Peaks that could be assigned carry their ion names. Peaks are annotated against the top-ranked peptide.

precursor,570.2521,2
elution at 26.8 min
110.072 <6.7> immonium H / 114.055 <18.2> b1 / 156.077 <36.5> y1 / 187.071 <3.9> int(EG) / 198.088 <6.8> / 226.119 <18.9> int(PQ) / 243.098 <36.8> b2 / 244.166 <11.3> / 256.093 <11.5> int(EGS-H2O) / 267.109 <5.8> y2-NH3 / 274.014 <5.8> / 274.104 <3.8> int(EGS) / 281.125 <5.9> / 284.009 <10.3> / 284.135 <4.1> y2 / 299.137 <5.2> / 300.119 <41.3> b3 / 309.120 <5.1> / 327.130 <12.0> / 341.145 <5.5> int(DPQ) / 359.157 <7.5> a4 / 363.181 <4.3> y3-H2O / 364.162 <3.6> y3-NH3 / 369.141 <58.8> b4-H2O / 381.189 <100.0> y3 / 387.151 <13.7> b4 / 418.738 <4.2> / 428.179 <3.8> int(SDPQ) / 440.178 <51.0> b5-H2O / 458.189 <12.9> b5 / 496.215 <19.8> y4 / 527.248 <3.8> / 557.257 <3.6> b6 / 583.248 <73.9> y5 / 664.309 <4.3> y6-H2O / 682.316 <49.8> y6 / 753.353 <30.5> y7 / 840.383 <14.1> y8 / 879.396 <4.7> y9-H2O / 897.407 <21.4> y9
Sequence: (+42.01)-AEGSAVSDPQH, almost certain
Mods: acetylation on the N-terminus | Formula: C46H70N14O20 | Calculated monoisotopic mass: 1138.4891 Da | Cleavages seen: 10 of 10 | Protein match: Gigaxonin (GAN, Q9H2C0) | Observed mass: 1138.490 Da | Order not fixed by the main ion series: none

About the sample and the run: Biological source: Homo sapiens. The fragmentation method was HCD.